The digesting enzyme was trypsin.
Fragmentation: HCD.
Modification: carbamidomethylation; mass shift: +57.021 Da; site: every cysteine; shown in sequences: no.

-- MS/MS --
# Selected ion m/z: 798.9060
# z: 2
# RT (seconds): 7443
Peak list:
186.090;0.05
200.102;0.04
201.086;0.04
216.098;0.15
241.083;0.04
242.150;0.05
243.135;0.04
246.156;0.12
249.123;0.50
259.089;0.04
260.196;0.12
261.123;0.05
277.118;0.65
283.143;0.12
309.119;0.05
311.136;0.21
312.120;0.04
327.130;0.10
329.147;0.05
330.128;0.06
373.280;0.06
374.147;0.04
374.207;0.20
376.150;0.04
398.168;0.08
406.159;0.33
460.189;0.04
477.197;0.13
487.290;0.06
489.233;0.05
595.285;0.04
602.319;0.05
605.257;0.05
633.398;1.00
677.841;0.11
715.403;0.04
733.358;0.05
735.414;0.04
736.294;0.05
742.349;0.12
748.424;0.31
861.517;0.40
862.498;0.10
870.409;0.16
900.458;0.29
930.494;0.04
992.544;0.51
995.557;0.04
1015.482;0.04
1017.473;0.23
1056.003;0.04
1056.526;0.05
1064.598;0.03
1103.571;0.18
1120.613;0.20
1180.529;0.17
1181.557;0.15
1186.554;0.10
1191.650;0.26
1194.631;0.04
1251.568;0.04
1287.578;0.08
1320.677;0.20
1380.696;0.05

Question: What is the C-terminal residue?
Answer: Lysine, i.e. K.

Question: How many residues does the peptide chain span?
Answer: Residues: 13.

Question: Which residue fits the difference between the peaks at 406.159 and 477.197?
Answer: The step is 71.038; alanine (A) has residue mass 71.037 and matches it.

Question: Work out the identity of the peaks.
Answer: y2 +IK (260.20); y3 +L (373.28); y5 +PY (633.40); y6 +D (748.42); y7 +L (861.52); y8 +M (992.54); y9 +Q (1120.61); y10 +A (1191.65); y11 +Q[+0.9840] (1320.68); b2 +FE (277.12); b3 +Q[+0.9840] (406.16); b4 +A (477.20); b5 +Q (605.26); b6 +M (736.29); y9-NH3 (1103.57); a2 (249.12); int. AQ (200.10); int. Q[+0.9840]A (201.09); int. PY (261.12); int. EQ[+0.9840]A-H2O (312.12); int. Q[+0.9840]AQ (329.15); int. EQ[+0.9840]A (330.13); int. PYL (374.21); int. DPY (376.15); int. Q[+0.9840]AQM (460.19); int. PYLI (487.29); int. LDPY (489.23)

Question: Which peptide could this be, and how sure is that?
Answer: FEQ[+0.9840]AQMLDPYLIK, 0.99

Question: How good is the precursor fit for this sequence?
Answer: A theoretical m/z of 798.9025 puts the error at +4.3 ppm.

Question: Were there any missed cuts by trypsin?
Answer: Zero missed sites.